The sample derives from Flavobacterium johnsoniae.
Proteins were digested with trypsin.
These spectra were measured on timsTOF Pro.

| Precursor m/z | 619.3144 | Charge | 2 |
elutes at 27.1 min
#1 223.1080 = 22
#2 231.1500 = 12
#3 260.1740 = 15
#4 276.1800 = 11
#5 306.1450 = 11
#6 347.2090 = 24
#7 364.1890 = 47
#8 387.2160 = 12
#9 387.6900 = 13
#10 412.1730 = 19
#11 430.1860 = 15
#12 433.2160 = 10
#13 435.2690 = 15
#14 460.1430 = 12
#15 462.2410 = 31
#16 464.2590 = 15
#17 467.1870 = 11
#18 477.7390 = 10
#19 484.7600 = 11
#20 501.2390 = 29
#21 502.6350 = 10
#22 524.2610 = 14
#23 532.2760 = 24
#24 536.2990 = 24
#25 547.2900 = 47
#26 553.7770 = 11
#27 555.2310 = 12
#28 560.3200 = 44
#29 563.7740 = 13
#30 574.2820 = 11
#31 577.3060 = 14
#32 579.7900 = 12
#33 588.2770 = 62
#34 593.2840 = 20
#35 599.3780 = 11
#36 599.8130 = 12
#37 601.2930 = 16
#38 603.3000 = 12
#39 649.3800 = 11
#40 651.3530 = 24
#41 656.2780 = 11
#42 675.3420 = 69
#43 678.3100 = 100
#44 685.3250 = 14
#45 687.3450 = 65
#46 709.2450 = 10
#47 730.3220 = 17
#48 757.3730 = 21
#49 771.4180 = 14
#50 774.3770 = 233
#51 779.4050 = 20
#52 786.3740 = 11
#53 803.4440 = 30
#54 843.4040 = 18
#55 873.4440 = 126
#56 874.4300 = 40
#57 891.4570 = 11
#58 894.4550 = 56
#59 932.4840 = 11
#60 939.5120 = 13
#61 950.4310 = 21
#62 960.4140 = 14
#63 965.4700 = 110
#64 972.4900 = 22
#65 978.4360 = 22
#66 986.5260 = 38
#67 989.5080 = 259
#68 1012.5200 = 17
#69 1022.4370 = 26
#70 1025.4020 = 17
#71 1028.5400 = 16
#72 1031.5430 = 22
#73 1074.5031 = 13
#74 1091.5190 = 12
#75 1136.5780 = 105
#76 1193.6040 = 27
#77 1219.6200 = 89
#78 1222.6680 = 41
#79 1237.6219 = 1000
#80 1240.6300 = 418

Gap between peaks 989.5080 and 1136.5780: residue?
The gap equals 147.0700 and corresponds to phenylalanine (F), which has a residue mass of 147.0684.

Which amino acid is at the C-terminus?
Lysine, i.e. K.

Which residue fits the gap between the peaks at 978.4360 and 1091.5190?
Observed difference: 113.0830. Matching residue: leucine or isoleucine (L/I). Residue mass: 113.0841.

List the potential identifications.
#1 TFGEKDNWLK - very strong

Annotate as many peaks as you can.
b3 at 306.1450, y4 at 560.3200, y5 at 675.3420, b6 at 678.3100, y6 at 803.4440, y7 at 932.4840, b8-H2O at 960.4140, y8-NH3 at 972.4900, b8 at 978.4360, y8 at 989.5080, b9 at 1091.5190, y9 at 1136.5780, prec at 1237.6219

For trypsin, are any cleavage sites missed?
Number missed: 1, directly after K5.

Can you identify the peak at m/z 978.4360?
m/z 978.4360, ion b8, the first 8 residues (TFGEKDNW), charge 1+.

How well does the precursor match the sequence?
The calculated m/z is 619.3142, so the error is +0.3 ppm.